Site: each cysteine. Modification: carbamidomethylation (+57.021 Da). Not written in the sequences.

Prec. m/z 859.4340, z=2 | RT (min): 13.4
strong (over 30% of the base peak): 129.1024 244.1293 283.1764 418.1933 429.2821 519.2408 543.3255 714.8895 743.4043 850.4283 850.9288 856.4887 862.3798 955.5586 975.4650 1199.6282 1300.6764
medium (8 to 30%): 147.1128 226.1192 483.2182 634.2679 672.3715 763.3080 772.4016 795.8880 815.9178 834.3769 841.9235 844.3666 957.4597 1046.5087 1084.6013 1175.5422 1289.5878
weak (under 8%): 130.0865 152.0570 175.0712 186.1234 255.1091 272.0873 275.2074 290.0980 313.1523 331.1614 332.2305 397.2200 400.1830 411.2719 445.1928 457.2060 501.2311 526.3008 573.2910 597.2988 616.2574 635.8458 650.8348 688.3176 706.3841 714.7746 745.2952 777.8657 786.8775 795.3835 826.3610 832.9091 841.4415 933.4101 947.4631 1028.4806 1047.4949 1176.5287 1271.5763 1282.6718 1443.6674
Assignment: SSDKTDEVIAENPGKK (confident)
PTMs: none | Chemical formula: C71H120N20O29 | Monoisotopic mass: 1716.8530 Da | Precursor mass error: +0.3 ppm | From protein: 6-phosphogluconate dehydrogenase, decarboxylating (gndA, A0A6L9JIG6) | Residues whose order the peaks leave open: none
Explained peaks: 129.1024 -> y1-18 | 130.0865 -> y1-17 | 147.1128 -> y1 | 175.0712 -> b2 | 186.1234 -> int GK | 244.1293 -> int DK | 272.0873 -> b3-18 | 275.2074 -> y2 | 283.1764 -> int PGK | 290.0980 -> b3 | 313.1523 -> int SDK-18 | 331.1614 -> int SDK | 332.2305 -> y3 | 397.2200 -> int NPGK | 400.1830 -> b4-18 | 411.2719 -> y4-18 | 418.1933 -> b4 | 429.2821 -> y4 | 445.1928 -> int TDEV | 501.2311 -> b5-18 | 519.2408 -> b5 | 526.3008 -> y5-17 | 543.3255 -> y5 | 616.2574 -> b6-18 | 634.2679 -> b6 | 650.8348 -> y12^2 | 672.3715 -> y6 | 714.8895 -> y13^2 | 743.4043 -> y7 | 745.2952 -> b7-18 | 763.3080 -> b7 | 772.4016 -> y14^2 | 777.8657 -> b15-17^2 | 815.9178 -> y15^2 | 834.3769 -> a8 | 844.3666 -> b8-18 | 850.4283 -> precursor-18^2 | 850.9288 -> precursor-17^2 | 856.4887 -> y8 | 862.3798 -> b8 | 947.4631 -> a9 | 955.5586 -> y9 | 957.4597 -> b9-18 | 975.4650 -> b9 | 1028.4806 -> b10-18 | 1046.5087 -> b10 | 1047.4949 -> b10 iso1 | 1084.6013 -> y10 | 1175.5422 -> b11 | 1176.5287 -> b11 iso1 | 1199.6282 -> y11 | 1271.5763 -> b12-18 | 1282.6718 -> y12-18 | 1289.5878 -> b12 | 1300.6764 -> y12 | 1443.6674 -> b14

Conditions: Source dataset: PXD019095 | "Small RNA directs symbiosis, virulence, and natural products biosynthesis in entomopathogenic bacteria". The sample comes from Photorhabdus laumondii. Digestion was done with trypsin. Instrument = Q Exactive.